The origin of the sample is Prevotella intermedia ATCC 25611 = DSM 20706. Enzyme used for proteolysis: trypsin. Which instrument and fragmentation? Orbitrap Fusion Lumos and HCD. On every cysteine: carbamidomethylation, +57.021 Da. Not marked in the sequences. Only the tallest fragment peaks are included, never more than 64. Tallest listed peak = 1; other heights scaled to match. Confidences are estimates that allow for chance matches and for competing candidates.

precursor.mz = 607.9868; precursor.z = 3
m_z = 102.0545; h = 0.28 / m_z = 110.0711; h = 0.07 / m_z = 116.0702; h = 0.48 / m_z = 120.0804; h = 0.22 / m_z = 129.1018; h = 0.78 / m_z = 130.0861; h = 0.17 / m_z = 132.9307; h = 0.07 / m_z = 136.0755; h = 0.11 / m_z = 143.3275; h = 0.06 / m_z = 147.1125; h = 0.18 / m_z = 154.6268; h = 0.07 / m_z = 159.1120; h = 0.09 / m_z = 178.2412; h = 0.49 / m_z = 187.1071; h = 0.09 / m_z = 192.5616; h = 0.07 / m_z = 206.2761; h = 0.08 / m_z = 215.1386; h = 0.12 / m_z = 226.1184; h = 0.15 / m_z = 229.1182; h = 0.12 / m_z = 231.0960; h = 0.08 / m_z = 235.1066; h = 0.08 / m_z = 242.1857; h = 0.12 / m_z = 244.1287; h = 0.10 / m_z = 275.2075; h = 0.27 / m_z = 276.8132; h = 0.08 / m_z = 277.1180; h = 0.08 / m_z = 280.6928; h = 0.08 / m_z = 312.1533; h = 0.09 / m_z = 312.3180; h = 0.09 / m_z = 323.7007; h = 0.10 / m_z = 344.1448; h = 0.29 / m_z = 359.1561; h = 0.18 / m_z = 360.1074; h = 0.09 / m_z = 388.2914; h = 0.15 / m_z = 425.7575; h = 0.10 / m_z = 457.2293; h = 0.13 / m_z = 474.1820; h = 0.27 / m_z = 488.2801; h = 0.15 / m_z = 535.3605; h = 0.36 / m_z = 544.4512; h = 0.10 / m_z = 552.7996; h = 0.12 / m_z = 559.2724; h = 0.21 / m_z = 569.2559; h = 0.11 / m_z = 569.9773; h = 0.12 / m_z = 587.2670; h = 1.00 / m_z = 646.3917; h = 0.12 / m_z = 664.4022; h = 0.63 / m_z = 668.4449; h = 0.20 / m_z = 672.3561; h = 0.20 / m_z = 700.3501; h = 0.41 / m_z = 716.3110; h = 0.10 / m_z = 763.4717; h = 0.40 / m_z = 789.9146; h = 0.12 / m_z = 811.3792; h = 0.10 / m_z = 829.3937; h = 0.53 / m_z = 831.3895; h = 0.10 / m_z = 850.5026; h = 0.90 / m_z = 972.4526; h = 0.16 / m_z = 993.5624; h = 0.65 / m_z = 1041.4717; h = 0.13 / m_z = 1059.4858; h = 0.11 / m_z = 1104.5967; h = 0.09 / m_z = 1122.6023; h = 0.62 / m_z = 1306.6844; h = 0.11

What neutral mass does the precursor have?
Using (m/z − 1.00728) × 3, the mass is 1820.939 Da.

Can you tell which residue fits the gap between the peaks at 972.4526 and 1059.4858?
The spacing of 87.0332 matches serine (S), whose residue mass is 87.0320.

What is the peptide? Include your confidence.
DKDDIIEE(+14.02)SVEFLKK
Estimated probability: 90%

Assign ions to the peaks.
{"y1": 147.1125, "y2": 275.2075, "y3": 388.2914, "y4": 535.3605, "y5": 664.4022, "y6": 763.4717, "y7": 850.5026, "y7^2": 425.7575, "y8": 993.5624, "y9": 1122.6023, "y13^2": 789.9146, "b2": 244.1287, "b3": 359.1561, "b4": 474.1820, "b5": 587.2670, "b6": 700.3501, "b7": 829.3937, "b8": 972.4526, "b9": 1059.4858, "y1-H2O": 129.1018, "y1-NH3": 130.0861, "y5-H2O": 646.3917, "y5-H2O^2": 323.7007, "y8-H2O^2": 488.2801, "y9-H2O": 1104.5967, "y9-H2O^2": 552.7996, "b2-H2O": 226.1184, "b5-H2O": 569.2559, "b7-H2O": 811.3792, "b9-H2O": 1041.4717, "a5": 559.2724, "a6": 672.3561, "int SV-CO": 159.1120, "int SV": 187.1071, "int DI": 229.1182, "int E(+14.02)S": 231.0960, "int LK": 242.1857, "int EF": 277.1180, "int DDI": 344.1448, "int DDII": 457.2293, "immonium E": 102.0545, "immonium F": 120.0804}

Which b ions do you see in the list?
b2, b3, b4, b5, b6, b7, b8 and b9.

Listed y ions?
y1, y2, y3, y4, y5, y6, y7, y8, y9 and y13.

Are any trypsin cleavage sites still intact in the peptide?
Missed sites: 2, after K2 and K14.